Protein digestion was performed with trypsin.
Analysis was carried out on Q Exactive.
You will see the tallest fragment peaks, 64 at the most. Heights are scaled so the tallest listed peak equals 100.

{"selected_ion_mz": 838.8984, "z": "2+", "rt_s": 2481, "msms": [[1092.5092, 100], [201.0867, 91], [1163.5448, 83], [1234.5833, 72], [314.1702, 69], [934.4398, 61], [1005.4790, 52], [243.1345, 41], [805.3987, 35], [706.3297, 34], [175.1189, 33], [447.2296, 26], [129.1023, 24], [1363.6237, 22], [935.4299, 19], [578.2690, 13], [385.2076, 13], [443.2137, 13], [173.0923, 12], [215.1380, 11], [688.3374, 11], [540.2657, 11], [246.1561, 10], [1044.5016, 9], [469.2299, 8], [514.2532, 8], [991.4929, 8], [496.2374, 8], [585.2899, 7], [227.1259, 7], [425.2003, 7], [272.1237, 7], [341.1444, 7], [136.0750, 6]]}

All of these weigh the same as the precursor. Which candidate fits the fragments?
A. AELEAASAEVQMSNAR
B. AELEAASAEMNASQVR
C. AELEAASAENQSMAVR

Choose A, AELEAASAEVQMSNAR.

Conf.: almost certain
Peak identities: y10 (1092.5092); b2 (201.0867); y11 (1163.5448); y12 (1234.5833); b3 (314.1702); y8 (934.4398); y9 (1005.4790); internal-EL (243.1345); y7 (805.3987); y6 (706.3297); y1 (175.1189); y4 (447.2296); y13 (1363.6237); y5 (578.2690); internal-LEAA (385.2076); b4 (443.2137); a2 (173.0923); internal-EL-CO (215.1380); y2 (246.1561); b5 (514.2532); b5-H2O (496.2374); b6 (585.2899); b4-H2O (425.2003); internal-EAA (272.1237)